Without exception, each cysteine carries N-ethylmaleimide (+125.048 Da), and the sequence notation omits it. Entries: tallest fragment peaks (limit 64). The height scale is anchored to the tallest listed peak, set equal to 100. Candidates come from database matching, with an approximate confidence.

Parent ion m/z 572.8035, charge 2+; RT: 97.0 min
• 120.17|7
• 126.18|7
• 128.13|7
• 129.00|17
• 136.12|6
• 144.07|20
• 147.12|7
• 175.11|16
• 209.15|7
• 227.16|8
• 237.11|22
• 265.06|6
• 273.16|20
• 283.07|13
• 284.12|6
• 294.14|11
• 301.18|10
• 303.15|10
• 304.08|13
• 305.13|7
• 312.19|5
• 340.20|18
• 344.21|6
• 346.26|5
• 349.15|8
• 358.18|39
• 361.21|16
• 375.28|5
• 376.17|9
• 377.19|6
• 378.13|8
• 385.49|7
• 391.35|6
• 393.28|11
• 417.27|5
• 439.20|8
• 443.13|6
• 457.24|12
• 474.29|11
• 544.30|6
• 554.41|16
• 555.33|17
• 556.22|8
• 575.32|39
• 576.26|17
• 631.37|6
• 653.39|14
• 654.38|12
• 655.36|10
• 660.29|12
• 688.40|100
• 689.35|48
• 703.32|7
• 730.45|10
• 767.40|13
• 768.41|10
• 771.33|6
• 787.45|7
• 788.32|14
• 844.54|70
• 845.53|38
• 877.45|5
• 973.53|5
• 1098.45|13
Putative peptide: (+42.01)-EEGVLTLWR
Probability correct: 0.80
Runners-up: none found
Assigned peaks: 144.07 [a1] | 175.11 [y1] | 273.16 [a2] | 283.07 [b2-H2O] | 301.18 [b2] | 340.20 [b3-H2O] | 344.21 [y2-NH3] | 358.18 [b3] | 361.21 [y2] | 439.20 [b4-H2O] | 457.24 [b4] | 474.29 [y3] | 575.32 [y4] | 576.26 [y4 isotope] | 653.39 [b6-H2O] | 688.40 [y5] | 689.35 [y5 isotope] | 787.45 [y6] | 844.54 [y7] | 845.53 [y7 isotope] | 973.53 [y8]

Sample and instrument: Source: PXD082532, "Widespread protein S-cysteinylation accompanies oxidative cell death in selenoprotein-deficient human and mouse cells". Species listed for the study: Homo sapiens and Mus musculus. The study asks whether disrupting selenocysteine metabolism upstream of GPX4 drives oxidative cell death, measuring protein S-cysteinylation. PSTK-knockout human HT-1080 cells and Txnrd1-knockout mouse Pfa1 cells were treated with or without buthionine sulfoximine to deplete glutathione, in the presence of liproxstatin-1, and cysteinylated, NEM-capped and unmodified cysteines were quantified in the same run. Sample details: extract: in-gel tryptic digest. Cleavage enzyme: trypsin. Instrument = Orbitrap Fusion Lumos; fragmentation = HCD. The fragment scans are low resolution (about ±0.5 m/z).